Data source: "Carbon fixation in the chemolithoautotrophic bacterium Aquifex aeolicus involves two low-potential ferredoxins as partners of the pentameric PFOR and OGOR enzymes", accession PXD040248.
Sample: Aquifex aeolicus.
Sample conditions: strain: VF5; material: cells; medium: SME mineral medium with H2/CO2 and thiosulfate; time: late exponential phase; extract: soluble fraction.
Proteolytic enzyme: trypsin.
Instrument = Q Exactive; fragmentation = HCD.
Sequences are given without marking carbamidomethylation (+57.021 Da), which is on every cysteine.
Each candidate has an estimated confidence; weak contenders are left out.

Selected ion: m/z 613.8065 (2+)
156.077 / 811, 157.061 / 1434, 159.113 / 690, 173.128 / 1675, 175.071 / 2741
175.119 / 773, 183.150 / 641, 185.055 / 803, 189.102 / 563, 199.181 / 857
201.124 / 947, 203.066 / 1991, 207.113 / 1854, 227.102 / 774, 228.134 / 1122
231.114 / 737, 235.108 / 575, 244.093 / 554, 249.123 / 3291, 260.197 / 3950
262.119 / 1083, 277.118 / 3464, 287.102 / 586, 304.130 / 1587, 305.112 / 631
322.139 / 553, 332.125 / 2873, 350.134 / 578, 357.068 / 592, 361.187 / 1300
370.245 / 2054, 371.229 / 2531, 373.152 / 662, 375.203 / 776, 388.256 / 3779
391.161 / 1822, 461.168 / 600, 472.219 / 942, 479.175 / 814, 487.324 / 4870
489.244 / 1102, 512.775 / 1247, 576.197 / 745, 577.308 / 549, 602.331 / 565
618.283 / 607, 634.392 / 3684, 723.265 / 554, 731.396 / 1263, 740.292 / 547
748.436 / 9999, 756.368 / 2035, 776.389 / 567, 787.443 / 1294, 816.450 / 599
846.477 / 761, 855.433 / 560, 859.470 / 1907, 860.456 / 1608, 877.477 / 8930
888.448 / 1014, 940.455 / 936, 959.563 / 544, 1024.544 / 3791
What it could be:
1. N(+0.98)SFENFVQLK, 0.98
Modified residues: deamidation on N1
Calculated mass: 1225.5979 Da
Precursor mass error: +0.4 ppm
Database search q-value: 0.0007
Source protein: DNA-directed RNA polymerase subunit beta (rpoB, O67762)
Protein's organism: Aquifex aeolicus
Precursor neutral mass: 1225.598 Da
Residues whose order the peaks leave open: N1-S2, L9-K10
Ions assigned:
- y6, 748.436
- y7, 877.477
- y4, 487.324
- y2, 260.197
- y8, 1024.544
- y3, 388.256
- y5, 634.392
- int FE, 277.118
- int FE-28, 249.123
- b3-18, 332.125
- a2, 175.071
- y3-17, 371.229
- y3-18, 370.245
- b2, 203.066
- y7-18, 859.470
- int SF-28, 207.113
- int FEN, 391.161
- y7-17, 860.456
- int NFV, 361.187
- y8(2+), 512.775
- int VQ, 228.134
- int NFVQ, 489.244
- int NF, 262.119
- b4, 479.175
- b2-18, 185.055
- int FVQ, 375.203
- b5-17, 576.197
- int FEN-18, 373.152
- b4-18, 461.168
- b3, 350.134
- int SF, 235.108
- int EN, 244.093
- b6-17, 723.265
- a3, 322.139
- b6, 740.292